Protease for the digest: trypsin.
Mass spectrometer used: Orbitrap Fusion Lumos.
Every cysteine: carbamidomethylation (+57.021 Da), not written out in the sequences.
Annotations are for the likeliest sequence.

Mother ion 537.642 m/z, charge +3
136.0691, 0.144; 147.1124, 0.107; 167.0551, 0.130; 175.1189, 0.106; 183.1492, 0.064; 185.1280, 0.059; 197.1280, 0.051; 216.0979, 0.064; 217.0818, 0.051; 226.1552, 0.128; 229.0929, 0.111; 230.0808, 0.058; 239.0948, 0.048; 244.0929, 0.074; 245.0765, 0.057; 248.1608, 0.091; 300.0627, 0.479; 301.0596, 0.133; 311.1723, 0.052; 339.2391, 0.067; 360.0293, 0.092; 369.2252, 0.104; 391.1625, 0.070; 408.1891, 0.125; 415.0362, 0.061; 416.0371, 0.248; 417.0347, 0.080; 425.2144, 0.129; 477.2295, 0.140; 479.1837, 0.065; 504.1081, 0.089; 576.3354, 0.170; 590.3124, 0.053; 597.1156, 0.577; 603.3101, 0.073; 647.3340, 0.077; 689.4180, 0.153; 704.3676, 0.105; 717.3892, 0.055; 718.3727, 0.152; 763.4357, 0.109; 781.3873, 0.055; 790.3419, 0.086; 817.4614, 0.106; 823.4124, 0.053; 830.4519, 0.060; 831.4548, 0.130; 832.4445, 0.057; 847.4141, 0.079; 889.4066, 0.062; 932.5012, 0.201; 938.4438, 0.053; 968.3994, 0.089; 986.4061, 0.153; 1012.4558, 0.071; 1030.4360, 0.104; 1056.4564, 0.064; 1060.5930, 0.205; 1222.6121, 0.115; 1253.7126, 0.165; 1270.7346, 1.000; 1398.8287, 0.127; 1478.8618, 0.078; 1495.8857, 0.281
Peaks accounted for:
- y1, 147.1124
- y2, 248.1608
- int KPL, 339.2391
- y5, 576.3354
- y6, 689.4180
- y8, 932.5012
- y9, 1060.5930
- y11-17, 1253.7126
- y11, 1270.7346
- y12, 1398.8287
- y13-17, 1478.8618
- y13, 1495.8857
Peptide call: DPKPLKNEITNLTK (prob. 99%)
Intensity explained: 32%
Cleavages seen: 9 of 13
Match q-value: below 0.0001
Residues whose order the peaks leave open: P4-L5, N7-E8, T10-L12